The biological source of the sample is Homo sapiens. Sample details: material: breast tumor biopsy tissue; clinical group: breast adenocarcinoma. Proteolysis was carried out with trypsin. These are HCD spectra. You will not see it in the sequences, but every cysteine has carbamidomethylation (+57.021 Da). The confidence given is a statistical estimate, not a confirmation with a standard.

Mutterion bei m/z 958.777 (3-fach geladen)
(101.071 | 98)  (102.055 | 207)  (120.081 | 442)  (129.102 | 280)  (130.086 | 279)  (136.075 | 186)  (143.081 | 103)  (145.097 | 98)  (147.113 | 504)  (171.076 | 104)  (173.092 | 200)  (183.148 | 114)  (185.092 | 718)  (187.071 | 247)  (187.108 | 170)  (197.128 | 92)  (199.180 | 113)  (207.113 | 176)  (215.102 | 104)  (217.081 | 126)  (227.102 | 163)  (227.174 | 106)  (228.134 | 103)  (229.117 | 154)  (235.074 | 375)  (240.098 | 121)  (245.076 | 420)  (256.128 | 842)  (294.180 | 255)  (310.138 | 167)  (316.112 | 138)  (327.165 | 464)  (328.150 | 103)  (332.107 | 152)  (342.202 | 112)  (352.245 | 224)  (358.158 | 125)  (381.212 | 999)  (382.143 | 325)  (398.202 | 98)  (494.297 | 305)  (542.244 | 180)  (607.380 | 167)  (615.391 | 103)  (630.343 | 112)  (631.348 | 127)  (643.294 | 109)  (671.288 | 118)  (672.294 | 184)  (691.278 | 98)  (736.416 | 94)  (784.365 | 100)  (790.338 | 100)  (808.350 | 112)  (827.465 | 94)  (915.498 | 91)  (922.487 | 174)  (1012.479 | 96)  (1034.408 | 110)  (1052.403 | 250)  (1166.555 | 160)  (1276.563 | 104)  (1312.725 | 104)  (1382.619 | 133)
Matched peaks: 147.113 y1, 294.180 y2, 381.212 y3, 494.297 y4, 607.380 y5, 736.416 y6, 922.487 y8, 1166.555 y10, 1382.619 y12, 235.074 b2, 382.143 b3, 808.350 b7, 129.102 y1-H2O, 130.086 y1-NH3, 171.076 b2-CH4SO, 691.278 b6-H2O, 790.338 b7-H2O, 1034.408 b9-H2O, 310.138 int PET-H2O, 316.112 int EGE, 328.150 int PET, 332.107 int SED, 342.202 int ILD, 358.158 int DEI, 542.244 int PETVD, 671.288 int PETVDE, 102.055 imm(E), 120.081 imm(F)
Peptide call: M(ox)SFPETVDEILDVSEDEGEELISFK (confidence 99%)
PTMs: oxidation on M1; Chemical formula: C125H192N26O49S; Theoretical neutral mass: 2873.3052 Da; Explained intensity: 48%; Bond coverage: 12 of 24; Protein match: Ankyrin-1 (ANK1, P16157); Residues: 804-828; Measured neutral mass: 2873.309 Da; Residues the ladder does not order: M1-S2, P4-V7, D8-V13, S14-E15, D16-E17, G18-E19